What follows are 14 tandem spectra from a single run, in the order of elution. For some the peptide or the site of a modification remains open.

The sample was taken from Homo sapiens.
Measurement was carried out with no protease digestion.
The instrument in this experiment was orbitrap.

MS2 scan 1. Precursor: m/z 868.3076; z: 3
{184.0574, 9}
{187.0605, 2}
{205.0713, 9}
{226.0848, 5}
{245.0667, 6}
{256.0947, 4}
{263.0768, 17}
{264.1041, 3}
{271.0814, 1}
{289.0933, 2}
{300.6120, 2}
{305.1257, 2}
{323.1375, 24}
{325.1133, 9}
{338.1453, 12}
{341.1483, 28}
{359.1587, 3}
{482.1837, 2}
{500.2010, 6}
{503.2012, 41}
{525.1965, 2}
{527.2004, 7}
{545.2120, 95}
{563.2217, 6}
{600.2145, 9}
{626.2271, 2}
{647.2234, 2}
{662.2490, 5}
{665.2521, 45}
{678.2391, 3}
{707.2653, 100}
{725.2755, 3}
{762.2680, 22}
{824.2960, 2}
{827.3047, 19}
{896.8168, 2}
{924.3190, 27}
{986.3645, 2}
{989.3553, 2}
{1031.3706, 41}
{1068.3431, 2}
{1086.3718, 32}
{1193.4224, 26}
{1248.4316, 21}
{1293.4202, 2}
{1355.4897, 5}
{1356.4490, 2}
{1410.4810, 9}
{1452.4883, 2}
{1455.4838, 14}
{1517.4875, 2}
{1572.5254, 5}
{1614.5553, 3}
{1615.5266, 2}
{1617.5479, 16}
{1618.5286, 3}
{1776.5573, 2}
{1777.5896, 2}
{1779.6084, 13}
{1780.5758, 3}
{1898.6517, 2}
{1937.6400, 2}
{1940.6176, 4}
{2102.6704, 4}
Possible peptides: none found
Precursor neutral mass: 2601.901 Da

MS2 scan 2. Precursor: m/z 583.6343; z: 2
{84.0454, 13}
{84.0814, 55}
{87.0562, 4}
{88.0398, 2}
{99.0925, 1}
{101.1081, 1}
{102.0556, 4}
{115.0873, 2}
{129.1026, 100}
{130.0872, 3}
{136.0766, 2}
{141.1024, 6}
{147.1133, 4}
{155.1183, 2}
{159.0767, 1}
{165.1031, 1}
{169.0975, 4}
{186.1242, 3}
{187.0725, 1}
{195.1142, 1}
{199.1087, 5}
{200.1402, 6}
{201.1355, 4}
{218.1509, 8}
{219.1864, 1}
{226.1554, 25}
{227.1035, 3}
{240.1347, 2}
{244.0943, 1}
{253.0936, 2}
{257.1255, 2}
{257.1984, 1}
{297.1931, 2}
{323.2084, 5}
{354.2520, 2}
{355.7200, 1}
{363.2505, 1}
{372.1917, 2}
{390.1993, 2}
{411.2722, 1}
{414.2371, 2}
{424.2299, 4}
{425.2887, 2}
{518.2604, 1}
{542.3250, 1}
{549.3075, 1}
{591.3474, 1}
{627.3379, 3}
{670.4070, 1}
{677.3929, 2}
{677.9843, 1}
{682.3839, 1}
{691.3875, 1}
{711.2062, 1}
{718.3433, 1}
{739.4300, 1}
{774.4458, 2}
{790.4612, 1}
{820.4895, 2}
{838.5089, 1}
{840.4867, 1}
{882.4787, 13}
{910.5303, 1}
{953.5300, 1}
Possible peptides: unknown
Precursor neutral mass: 1165.254 Da

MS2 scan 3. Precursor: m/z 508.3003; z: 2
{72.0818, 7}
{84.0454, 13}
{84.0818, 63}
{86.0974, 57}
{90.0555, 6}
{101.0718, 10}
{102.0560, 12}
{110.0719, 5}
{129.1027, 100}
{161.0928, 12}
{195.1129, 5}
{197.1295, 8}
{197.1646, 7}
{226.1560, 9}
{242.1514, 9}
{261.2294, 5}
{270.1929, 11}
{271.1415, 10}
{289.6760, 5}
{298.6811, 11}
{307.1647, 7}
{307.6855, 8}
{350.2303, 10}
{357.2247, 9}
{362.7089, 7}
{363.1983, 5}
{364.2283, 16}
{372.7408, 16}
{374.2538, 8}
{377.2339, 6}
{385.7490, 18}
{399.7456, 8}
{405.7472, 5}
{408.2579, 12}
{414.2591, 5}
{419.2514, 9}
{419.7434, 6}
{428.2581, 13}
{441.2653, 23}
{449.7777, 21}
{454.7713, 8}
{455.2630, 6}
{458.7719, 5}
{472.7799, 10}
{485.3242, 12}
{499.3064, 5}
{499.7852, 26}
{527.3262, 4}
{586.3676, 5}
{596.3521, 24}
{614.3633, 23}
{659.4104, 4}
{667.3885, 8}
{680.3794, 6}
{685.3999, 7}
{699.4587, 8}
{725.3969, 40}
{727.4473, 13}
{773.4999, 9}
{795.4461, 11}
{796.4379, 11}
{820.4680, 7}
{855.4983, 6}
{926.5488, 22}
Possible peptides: {"RLSKELQAA": "95%"}
Molecular formula: C43H78N14O14
Precursor neutral mass: 1014.586 Da
Explained peaks: 84.0454 imm(E-H2O) | 84.0818 imm(K-NH3) | 86.0974 imm(L/I) | 90.0555 y1 | 101.0718 imm(Q) | 102.0560 imm(E) | 161.0928 y2 | 270.1929 b2 | 271.1415 y3-H2O | 298.6811 b5-H2O 2+ | 307.6855 b5 2+ | 357.2247 b3 | 364.2283 b6 2+ | 419.2514 b7-H2O 2+ | 419.7434 b7-NH3 2+ | 428.2581 b7 2+ | 454.7713 b8-H2O 2+ | 455.2630 b8-NH3 2+ | 485.3242 b4 | 499.7852 p-NH3 2+ | 586.3676 a5 | 596.3521 b5-H2O | 614.3633 b5 | 699.4587 a6 | 727.4473 b6 | 855.4983 b7 | 926.5488 b8

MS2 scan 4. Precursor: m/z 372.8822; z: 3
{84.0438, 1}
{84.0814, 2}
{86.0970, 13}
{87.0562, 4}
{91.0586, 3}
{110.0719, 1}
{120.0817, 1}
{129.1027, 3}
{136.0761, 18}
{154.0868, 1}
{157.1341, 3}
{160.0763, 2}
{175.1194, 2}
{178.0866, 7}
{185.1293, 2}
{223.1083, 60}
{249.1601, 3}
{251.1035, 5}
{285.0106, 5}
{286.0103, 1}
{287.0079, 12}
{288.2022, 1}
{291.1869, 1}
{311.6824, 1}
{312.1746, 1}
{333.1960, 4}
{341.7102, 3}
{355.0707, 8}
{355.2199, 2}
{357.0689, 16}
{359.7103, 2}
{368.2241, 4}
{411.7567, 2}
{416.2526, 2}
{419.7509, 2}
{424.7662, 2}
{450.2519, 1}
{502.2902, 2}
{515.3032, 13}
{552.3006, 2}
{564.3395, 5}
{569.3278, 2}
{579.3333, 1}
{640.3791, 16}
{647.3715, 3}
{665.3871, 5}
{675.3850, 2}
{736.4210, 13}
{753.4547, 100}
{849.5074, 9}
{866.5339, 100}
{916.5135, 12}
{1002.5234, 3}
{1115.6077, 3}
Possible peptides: {"SYLATHRRI": "98%"}
Molecular formula: C49H81N17O13
Precursor neutral mass: 1115.625 Da
Explained peaks: 86.0970 imm(L/I) | 110.0719 imm(H) | 136.0761 imm(Y) | 157.1341 int. LA-CO | 185.1293 int. LA | 223.1083 a2 | 251.1035 b2 | 288.2022 y2 | 291.1869 y4 2+ | 333.1960 y5-NH3 2+ | 341.7102 y5 2+ | 368.2241 y6-H2O 2+ | 424.7662 y7-H2O 2+ | 515.3032 y8 2+ | 564.3395 y4-NH3 | 665.3871 y5-NH3 | 736.4210 y6-NH3 | 753.4547 y6 | 849.5074 y7-NH3 | 866.5339 y7

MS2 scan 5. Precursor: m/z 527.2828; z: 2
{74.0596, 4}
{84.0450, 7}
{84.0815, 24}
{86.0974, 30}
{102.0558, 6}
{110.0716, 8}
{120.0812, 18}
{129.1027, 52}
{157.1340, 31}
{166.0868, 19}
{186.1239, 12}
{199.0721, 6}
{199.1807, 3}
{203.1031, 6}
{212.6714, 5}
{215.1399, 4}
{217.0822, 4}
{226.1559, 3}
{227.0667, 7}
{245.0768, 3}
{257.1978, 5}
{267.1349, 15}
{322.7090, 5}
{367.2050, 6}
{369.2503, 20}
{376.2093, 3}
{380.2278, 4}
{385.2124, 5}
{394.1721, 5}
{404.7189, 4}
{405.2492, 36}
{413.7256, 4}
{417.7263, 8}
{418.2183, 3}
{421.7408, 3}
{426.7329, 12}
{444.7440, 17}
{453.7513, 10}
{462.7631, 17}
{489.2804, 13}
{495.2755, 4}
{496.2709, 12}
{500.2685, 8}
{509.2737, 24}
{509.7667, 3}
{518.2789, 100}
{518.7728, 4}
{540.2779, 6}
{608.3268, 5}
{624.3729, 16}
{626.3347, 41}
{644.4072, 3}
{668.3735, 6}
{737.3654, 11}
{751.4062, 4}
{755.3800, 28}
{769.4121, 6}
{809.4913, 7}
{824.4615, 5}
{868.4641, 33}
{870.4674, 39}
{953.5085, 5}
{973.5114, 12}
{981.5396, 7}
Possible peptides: {"EDGKKKTTF": "95%"}
Molecular formula: C46H76N12O16
Precursor neutral mass: 1052.551 Da
Explained peaks: 74.0596 imm(T) | 84.0450 imm(E-H2O) | 84.0815 imm(K-NH3) | 102.0558 a1 | 120.0812 imm(F) | 166.0868 y1 | 186.1239 int. GK | 203.1031 int. TT | 217.0822 a2 | 227.0667 b2-H2O | 245.0768 b2 | 257.1978 int. KK | 267.1349 y2 | 385.2124 b7-H2O 2+ | 405.2492 y7 2+ | 444.7440 b8 2+ | 462.7631 y8 2+ | 518.2789 p-H2O 2+ | 518.7728 p-NH3 2+ | 540.2779 b5-H2O | 624.3729 y5 | 668.3735 b6-H2O | 809.4913 y7 | 870.4674 b8-H2O

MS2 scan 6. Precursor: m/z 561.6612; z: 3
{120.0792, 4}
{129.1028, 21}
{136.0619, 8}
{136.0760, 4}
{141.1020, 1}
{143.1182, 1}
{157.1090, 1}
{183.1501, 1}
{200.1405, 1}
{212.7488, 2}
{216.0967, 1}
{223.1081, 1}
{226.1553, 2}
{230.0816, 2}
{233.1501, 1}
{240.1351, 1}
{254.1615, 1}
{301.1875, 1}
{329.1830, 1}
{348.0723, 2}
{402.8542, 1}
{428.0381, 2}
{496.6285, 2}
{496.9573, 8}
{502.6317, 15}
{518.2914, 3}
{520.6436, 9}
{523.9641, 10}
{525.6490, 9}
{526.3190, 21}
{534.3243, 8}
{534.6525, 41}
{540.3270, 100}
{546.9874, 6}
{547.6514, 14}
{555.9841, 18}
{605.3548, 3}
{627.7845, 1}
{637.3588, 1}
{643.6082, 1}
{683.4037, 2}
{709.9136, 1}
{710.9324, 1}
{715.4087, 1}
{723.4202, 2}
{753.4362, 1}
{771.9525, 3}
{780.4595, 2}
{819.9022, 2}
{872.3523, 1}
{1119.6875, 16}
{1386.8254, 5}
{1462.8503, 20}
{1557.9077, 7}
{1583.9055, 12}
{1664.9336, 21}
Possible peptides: unassigned
Precursor neutral mass: 1681.962 Da

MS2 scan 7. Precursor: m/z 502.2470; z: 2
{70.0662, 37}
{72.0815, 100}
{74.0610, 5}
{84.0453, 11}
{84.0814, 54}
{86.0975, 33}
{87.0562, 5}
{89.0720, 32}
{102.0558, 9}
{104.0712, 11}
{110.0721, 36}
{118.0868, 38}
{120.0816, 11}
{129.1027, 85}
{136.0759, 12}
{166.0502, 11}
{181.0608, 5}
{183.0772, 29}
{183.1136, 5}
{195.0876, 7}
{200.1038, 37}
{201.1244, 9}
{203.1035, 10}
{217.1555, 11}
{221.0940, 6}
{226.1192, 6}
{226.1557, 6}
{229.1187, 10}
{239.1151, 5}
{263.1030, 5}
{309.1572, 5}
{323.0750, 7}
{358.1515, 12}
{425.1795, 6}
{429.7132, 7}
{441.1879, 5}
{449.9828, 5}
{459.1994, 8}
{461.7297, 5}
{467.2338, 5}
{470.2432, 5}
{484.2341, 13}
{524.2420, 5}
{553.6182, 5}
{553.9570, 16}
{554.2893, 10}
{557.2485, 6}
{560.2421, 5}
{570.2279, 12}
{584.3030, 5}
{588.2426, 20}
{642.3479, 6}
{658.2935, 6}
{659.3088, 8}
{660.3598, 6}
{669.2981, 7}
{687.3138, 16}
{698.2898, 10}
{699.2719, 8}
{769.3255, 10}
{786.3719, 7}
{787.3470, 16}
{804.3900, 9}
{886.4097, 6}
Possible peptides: {"AQYGHTEVV": "95%"}
Molecular formula: C44H66N12O15
Precursor neutral mass: 1002.479 Da
Explained peaks: 72.0815 imm(V) | 74.0610 imm(T) | 84.0453 imm(E-H2O) | 102.0558 imm(E) | 110.0721 imm(H) | 118.0868 y1 | 136.0759 imm(Y) | 183.0772 b2-NH3 | 200.1038 b2 | 217.1555 y2 | 358.1515 int. YGH | 425.1795 int. GHTE | 459.1994 int. YGHT | 557.2485 b5 | 584.3030 y5 | 658.2935 b6 | 769.3255 b7-H2O | 787.3470 b7 | 804.3900 y7 | 886.4097 b8

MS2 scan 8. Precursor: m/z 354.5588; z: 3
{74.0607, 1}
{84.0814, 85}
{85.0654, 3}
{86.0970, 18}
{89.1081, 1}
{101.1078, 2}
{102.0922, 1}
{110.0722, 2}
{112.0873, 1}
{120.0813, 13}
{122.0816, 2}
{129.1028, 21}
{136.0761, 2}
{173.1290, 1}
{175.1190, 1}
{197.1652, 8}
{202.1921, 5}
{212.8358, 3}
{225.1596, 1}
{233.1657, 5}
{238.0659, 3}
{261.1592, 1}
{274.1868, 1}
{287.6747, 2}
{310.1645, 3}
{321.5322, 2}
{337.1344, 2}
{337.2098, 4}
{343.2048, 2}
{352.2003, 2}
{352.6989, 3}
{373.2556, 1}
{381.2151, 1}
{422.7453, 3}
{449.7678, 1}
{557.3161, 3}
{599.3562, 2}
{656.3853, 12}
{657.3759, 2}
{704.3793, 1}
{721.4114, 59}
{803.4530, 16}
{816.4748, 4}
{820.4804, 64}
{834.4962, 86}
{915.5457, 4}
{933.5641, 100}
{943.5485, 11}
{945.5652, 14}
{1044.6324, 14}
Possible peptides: {"KIFGSRVRV": "98%"}
Molecular formula: C48H84N16O11
Precursor neutral mass: 1060.655 Da
Explained peaks: 84.0814 imm(K-NH3) | 86.0970 imm(L/I) | 101.1078 a1 | 112.0873 imm(R-NH3) | 120.0813 imm(F) | 225.1596 b2-NH3 | 274.1868 y2 | 337.2098 y6 2+ | 373.2556 y3 | 599.3562 y5-NH3 | 656.3853 y6-NH3 | 803.4530 y7-NH3 | 820.4804 y7 | 915.5457 y8-H2O | 933.5641 y8

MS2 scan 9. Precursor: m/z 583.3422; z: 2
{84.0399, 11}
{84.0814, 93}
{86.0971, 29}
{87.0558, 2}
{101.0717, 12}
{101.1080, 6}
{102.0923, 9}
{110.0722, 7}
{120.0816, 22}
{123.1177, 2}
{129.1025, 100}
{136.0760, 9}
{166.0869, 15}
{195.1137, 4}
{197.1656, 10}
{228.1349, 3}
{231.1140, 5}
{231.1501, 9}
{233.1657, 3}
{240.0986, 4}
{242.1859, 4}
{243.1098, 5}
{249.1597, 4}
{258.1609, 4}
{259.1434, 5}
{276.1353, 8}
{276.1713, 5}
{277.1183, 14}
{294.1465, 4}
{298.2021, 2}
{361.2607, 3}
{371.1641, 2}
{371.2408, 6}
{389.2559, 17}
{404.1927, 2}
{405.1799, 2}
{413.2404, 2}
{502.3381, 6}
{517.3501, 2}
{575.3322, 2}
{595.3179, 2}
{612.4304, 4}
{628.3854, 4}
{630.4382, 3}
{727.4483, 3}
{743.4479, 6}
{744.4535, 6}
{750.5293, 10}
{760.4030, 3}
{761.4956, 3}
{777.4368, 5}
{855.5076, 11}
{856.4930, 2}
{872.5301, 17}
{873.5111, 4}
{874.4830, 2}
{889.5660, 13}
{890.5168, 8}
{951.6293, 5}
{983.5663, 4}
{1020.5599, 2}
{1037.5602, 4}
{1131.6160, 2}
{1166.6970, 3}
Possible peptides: {"KFIKLNQQF": "99%"}
Molecular formula: C56H88N14O13
Precursor neutral mass: 1164.670 Da
Explained peaks: 84.0814 imm(K-NH3) | 86.0971 imm(L/I) | 87.0558 imm(N) | 101.0717 imm(Q) | 101.1080 a1 | 120.0816 imm(F) | 166.0869 y1 | 258.1609 b2-H2O | 259.1434 b2-NH3 | 276.1353 y2-H2O | 276.1713 b2 | 277.1183 y2-NH3 | 294.1465 y2 | 361.2607 a3 | 371.2408 b3-H2O | 389.2559 b3 | 404.1927 y3-H2O | 405.1799 y3-NH3 | 502.3381 int. FIKL | 517.3501 b4 | 612.4304 b5-H2O | 630.4382 b5 | 727.4483 b6-NH3 | 760.4030 y6-NH3 | 777.4368 y6 | 855.5076 b7-NH3 | 872.5301 b7 | 890.5168 y7 | 983.5663 b8-NH3 | 1020.5599 y8-NH3 | 1037.5602 y8

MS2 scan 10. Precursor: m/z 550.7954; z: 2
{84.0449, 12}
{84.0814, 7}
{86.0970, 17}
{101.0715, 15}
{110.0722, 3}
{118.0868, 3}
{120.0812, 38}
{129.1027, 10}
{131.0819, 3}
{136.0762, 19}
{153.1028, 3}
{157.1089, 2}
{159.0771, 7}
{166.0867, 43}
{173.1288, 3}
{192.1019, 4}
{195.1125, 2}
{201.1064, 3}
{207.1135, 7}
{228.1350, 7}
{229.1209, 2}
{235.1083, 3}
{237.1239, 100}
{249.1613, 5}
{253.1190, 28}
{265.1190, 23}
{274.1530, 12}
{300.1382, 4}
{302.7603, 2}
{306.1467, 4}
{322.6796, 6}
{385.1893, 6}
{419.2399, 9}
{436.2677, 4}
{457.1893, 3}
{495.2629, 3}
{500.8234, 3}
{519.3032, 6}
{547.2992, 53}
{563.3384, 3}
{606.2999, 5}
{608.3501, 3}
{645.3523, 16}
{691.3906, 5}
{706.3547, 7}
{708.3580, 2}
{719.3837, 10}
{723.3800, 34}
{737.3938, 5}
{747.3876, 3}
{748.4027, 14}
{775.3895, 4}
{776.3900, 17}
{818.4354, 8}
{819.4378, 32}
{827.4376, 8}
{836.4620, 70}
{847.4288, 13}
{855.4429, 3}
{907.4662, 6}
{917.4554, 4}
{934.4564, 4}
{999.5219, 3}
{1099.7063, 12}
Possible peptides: {"TYISRSFQV": "90%"}
Molecular formula: C50H77N13O15
Precursor neutral mass: 1099.576 Da
Explained peaks: 84.0449 imm(Q-NH3) | 86.0970 imm(L/I) | 101.0715 imm(Q) | 118.0868 y1 | 120.0812 imm(F) | 136.0762 imm(Y) | 207.1135 int. SF-CO | 228.1350 y2-H2O | 229.1209 y2-NH3 | 235.1083 int. SF | 237.1239 a2 | 265.1190 b2 | 706.3547 y6-NH3 | 708.3580 b6 | 723.3800 y6 | 819.4378 y7-NH3 | 827.4376 a7 | 836.4620 y7 | 855.4429 b7 | 999.5219 y8

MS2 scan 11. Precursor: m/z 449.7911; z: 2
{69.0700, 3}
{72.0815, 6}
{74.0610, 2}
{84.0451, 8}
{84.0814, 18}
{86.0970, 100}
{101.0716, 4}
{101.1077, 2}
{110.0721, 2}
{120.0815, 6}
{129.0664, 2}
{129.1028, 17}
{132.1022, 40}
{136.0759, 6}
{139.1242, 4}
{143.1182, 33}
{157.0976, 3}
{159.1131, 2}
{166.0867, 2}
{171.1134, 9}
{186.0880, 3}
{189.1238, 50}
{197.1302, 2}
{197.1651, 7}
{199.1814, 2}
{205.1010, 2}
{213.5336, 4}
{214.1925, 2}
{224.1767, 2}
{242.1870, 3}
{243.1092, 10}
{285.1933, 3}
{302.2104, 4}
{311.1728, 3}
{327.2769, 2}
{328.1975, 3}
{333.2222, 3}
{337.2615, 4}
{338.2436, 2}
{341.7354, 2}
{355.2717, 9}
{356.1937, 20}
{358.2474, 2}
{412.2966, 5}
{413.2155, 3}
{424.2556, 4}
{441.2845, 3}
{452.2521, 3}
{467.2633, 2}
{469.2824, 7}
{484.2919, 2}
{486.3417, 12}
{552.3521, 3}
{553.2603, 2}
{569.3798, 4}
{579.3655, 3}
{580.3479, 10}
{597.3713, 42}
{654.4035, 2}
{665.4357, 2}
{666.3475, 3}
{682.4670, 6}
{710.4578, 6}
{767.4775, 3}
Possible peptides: {"KLLGGQIGL": "85%", "KLLQNIGI": "10%"}
Molecular formula: C41H75N11O11
Precursor neutral mass: 897.568 Da
Explained peaks for the first candidate: 84.0451 imm(Q-NH3) | 84.0814 imm(K-NH3) | 86.0970 imm(L/I) | 101.0716 imm(Q) | 101.1077 a1 | 132.1022 y1 | 171.1134 y2-H2O | 186.0880 int. GQ | 189.1238 y2 | 214.1925 a2 | 224.1767 b2-H2O | 242.1870 b2 | 243.1092 int. GGQ | 302.2104 y3 | 327.2769 a3 | 337.2615 b3-H2O | 338.2436 b3-NH3 | 355.2717 b3 | 356.1937 int. LGGQ | 412.2966 b4 | 569.3798 a6 | 579.3655 b6-H2O | 580.3479 b6-NH3 | 597.3713 b6 | 682.4670 a7 | 710.4578 b7 | 767.4775 b8

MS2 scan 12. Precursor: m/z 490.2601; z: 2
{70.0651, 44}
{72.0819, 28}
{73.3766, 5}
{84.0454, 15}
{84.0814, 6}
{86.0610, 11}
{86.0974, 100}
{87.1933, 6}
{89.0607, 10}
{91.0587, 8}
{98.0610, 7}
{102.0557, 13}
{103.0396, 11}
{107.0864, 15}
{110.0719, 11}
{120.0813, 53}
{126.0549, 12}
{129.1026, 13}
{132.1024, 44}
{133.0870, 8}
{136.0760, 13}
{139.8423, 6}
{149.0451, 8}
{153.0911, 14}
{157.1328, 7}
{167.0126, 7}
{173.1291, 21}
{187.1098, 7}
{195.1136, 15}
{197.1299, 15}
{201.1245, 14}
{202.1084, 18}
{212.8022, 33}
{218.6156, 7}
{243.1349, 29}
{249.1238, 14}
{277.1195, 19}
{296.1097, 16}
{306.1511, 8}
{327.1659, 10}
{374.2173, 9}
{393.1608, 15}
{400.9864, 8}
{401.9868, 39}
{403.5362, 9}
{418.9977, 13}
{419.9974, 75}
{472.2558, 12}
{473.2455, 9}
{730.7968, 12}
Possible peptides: unknown
Precursor neutral mass: 978.506 Da

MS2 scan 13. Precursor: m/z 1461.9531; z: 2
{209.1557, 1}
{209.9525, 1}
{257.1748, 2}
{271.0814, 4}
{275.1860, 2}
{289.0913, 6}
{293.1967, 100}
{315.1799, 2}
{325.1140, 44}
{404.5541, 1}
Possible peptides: no confident match
Precursor neutral mass: 2921.892 Da

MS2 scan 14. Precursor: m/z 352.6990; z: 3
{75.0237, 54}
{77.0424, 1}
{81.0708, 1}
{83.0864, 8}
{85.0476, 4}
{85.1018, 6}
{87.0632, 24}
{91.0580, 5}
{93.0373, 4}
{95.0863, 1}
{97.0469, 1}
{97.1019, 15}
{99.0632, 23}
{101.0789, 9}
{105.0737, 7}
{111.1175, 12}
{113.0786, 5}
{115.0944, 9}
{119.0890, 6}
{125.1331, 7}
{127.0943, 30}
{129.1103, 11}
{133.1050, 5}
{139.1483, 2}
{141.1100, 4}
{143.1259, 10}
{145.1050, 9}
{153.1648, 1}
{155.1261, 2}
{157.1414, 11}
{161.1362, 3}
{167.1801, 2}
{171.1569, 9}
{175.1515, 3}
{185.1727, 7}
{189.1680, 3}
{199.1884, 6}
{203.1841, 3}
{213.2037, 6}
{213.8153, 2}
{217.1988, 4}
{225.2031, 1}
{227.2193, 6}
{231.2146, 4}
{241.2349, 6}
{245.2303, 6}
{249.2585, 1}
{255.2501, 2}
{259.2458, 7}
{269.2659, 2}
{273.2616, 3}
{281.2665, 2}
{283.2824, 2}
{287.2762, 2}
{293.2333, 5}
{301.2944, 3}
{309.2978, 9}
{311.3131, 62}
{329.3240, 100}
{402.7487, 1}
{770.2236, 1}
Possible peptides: not identified
Precursor neutral mass: 1055.075 Da